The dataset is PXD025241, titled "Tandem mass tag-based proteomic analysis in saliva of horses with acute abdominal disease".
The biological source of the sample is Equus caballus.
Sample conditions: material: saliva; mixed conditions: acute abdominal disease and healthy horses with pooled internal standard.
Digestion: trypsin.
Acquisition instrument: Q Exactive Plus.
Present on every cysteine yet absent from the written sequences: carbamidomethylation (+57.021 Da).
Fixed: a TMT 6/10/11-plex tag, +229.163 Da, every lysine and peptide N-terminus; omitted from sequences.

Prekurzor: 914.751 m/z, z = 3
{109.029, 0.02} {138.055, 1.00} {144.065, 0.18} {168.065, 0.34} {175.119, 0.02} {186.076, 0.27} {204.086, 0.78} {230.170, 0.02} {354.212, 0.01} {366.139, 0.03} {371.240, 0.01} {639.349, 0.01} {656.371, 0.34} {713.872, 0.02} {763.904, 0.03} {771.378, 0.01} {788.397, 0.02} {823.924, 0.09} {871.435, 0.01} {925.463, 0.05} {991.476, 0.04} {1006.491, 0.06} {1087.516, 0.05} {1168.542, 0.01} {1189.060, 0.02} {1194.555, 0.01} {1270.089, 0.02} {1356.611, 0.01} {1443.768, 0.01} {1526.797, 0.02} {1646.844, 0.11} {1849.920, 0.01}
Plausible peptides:
  EN[Glycan:HexNAc4Hex3]ISDPTSPVR: probable
Mods: an N-glycan of composition HexNAc4Hex3 on N2; Chemical formula: C108[13C]4H185N20[15N]O57; Calculated mass: 2741.2328 Da; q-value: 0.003; Stretches of unproven order: E1-D5, P6-S8, P9-V10
Ions assigned: 138.055 = ox HexNAc fragment | 204.086 = ox HexNAc | 168.065 = ox HexNAc-2H2O | 656.371 = y6 | 186.076 = ox HexNAc-H2O | 144.065 = ox HexNAc fragment | 1646.844 = Y1 | 823.924 = Y1 2+ | 1006.491 = Y3 2+ | 925.463 = Y2 2+ | 1087.516 = Y4 2+ | 366.139 = ox HexHexNAc | 175.119 = y1 | 230.170 = tag ion | 788.397 = b5 | 1168.542 = Y5 2+ | 354.212 = y3-NH3 | 1443.768 = Y0 | 771.378 = b5-NH3 | 639.349 = y6-NH3 | 1849.920 = Y2 | 371.240 = y3